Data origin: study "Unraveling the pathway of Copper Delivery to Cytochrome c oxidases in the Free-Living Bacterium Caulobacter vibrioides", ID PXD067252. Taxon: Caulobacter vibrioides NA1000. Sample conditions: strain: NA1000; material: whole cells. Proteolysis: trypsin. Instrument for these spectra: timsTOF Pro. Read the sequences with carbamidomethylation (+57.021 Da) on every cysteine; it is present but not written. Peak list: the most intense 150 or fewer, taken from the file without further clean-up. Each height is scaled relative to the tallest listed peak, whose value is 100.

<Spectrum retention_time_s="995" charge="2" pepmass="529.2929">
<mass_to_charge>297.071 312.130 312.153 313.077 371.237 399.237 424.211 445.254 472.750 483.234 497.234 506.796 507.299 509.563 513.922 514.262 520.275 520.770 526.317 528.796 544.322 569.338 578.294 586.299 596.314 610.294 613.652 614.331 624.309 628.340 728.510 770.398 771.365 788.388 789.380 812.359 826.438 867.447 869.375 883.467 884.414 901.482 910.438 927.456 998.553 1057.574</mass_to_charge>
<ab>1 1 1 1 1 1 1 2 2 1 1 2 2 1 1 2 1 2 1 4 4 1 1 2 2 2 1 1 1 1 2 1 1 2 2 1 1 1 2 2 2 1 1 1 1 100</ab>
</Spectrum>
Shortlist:
- LREDVVNGR | almost certain, 99%
Formula: C43H76N16O15
Calculated mass: 1056.5676 Da
Intensity explained: 73%
Source protein: phospholipase C (CCNA_03126, A0A0H3CCF7)
Organism: Caulobacter vibrioides
Order not shown by the fragments: V6-N7
Fragment assignments:
  445.254 y4
  544.322 y5
  788.388 y7
  472.750 y8(2+)
  399.237 b3
  514.262 b4
  826.438 b7
  883.467 b8
  771.365 y7-17
  497.234 b4-17
  371.237 a3
  1057.574 precursor